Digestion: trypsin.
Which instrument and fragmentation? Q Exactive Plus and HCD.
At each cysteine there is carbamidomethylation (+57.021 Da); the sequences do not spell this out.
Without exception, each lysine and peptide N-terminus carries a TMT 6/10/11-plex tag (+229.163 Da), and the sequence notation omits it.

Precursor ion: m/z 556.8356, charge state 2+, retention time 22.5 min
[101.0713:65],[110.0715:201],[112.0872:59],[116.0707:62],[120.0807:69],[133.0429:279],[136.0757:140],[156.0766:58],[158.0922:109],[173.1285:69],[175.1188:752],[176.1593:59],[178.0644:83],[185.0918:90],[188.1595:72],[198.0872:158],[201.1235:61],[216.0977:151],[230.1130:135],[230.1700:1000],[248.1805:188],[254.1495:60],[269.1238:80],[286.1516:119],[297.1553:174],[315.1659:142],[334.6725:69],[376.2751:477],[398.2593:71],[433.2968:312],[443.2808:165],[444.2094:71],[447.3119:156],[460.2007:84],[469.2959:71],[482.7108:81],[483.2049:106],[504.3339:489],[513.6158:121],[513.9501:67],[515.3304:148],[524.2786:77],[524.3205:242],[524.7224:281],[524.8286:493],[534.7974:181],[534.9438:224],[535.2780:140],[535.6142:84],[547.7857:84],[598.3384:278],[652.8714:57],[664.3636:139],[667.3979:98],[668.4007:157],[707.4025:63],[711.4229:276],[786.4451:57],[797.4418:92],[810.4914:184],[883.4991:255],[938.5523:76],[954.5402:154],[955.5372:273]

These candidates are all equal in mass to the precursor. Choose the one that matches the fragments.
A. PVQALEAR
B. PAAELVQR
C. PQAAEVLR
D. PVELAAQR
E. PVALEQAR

B.

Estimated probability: 0.99
Fragment ions: 101.0713 = Q immonium, 112.0872 = R-NH3 immonium, 158.0922 = y1-NH3, 175.1188 = y1, 230.1700 = intact tag, 286.1516 = y2-NH3, 398.2593 = b2, 469.2959 = b3, 515.3304 = y4, 598.3384 = b4, 711.4229 = b5, 786.4451 = y7, 810.4914 = b6, 938.5523 = b7